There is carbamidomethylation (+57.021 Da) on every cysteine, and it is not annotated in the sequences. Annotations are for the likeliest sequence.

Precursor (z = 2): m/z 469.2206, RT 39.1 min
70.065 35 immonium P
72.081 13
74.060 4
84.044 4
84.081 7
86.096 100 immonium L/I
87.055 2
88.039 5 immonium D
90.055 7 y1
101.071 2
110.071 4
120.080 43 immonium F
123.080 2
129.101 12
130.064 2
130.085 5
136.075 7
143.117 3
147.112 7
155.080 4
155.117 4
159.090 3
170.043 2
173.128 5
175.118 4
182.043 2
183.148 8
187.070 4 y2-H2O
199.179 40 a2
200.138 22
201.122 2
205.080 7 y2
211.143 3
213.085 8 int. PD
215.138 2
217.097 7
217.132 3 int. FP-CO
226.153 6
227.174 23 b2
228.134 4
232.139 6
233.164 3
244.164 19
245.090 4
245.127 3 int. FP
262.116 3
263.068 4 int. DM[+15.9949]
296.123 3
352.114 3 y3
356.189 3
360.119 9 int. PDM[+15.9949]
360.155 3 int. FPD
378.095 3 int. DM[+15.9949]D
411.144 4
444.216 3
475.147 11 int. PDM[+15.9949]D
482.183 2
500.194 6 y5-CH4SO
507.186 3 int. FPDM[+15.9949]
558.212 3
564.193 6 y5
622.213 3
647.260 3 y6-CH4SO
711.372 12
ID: LLFPDM[+15.9949]DA
Posterior probability: 0.60

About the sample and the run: The protease used was trypsin. Precursors were fragmented using HCD; instrument: Q Exactive.